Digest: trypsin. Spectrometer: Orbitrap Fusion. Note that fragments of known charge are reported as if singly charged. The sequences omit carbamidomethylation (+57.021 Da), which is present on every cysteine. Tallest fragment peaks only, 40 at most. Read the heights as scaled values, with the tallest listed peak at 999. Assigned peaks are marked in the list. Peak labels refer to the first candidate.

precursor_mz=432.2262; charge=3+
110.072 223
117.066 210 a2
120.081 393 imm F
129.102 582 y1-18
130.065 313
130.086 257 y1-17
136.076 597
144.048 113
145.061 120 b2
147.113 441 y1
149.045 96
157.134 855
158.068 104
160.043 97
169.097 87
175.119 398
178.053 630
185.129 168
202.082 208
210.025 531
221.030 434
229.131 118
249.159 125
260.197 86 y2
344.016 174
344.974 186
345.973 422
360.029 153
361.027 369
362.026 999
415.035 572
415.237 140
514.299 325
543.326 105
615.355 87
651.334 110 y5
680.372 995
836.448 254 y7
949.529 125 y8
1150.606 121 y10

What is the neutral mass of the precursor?
The calculation (m/z − 1.00728) × 3 returns 1293.657 Da.

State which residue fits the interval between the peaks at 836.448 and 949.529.
gap=113.081; residue=leucine or isoleucine (L/I); residue mass=113.084

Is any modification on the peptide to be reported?
Nope.

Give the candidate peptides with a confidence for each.
GSSNLGKDEFLK [99%]

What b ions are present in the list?
b2.

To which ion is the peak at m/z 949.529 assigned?
At m/z 949.529 the ion is y8, which denotes the last 8 residues (LGKDEFLK), charge 1+.

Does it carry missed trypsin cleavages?
Yes, 1: after K7.

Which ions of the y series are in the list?
y1, y2, y5, y7, y8 and y10.